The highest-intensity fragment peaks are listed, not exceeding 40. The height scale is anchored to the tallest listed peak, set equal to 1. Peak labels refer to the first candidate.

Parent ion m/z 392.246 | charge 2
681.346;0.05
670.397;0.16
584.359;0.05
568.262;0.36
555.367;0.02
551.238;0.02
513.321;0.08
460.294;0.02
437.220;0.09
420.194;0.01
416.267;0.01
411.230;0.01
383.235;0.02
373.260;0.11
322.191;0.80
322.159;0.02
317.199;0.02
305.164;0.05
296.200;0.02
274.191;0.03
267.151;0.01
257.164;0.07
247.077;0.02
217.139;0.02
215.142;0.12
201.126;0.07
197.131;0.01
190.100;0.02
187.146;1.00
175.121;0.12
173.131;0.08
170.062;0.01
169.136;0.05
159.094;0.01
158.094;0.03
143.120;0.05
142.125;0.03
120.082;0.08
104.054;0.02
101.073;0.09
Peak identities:
- y1, 175.12
- y2, 274.19
- y3, 373.26
- y6, 670.40
- b2, 201.13
- b4, 411.23
- y1-NH3, 158.09
- y2-NH3, 257.16
- a2, 173.13
- a4, 383.24
Candidate: LSN(-nh3)LVVR
Match confidence: more likely than not
Measured neutral mass: 782.477 Da

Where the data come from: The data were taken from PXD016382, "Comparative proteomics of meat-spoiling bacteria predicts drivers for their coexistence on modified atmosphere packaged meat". Recorded for this sample: material: bacterial cells; medium: meat simulation medium; time: exponential growth phase. Peptides were produced with trypsin as the protease. Which instrument and fragmentation? Q Exactive HF-X and HCD.